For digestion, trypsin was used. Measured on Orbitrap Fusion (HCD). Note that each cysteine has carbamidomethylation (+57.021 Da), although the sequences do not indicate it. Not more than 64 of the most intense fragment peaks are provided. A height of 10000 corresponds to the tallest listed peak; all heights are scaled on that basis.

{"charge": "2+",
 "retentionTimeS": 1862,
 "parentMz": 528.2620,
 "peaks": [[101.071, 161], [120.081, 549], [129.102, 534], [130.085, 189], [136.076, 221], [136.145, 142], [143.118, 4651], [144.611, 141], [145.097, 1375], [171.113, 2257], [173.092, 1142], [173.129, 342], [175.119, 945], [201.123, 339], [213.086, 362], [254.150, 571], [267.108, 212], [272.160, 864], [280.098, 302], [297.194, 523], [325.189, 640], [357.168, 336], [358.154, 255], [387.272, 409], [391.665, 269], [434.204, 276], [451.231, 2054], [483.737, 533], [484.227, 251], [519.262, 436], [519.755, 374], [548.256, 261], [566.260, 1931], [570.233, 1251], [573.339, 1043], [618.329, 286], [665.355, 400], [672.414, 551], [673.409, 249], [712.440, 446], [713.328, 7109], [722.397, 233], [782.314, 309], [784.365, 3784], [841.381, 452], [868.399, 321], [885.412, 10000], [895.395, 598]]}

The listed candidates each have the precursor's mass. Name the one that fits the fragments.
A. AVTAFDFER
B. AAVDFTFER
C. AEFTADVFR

AVTAFDFER, candidate A. How many b and y ions does each candidate match? 9 for A, 2 for B and 1 for C.

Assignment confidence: 0.99
Annotated peaks: 120.081 (immonium F) | 143.118 (a2) | 145.097 (internal TA-CO) | 171.113 (b2) | 173.092 (internal TA) | 173.129 (internal VT-CO) | 175.119 (y1) | 201.123 (internal VT) | 254.150 (b3-H2O) | 272.160 (b3) | 325.189 (b4-H2O) | 357.168 (y5++) | 434.204 (y3-NH3) | 451.231 (y3) | 483.737 (y8-H2O++) | 484.227 (y8-NH3++) | 519.262 (prec-H2O++) | 519.755 (prec-NH3++) | 566.260 (y4) | 713.328 (y5) | 784.365 (y6) | 885.412 (y7)
Further peaks fit a co-eluting peptide: HGYPDPDQVADLVR, charge 3, m/z 527.93; its peaks: 358.154 (b3) | 387.272 (y3) | 570.233 (b5) | 573.339 (y5) | 782.314 (b7)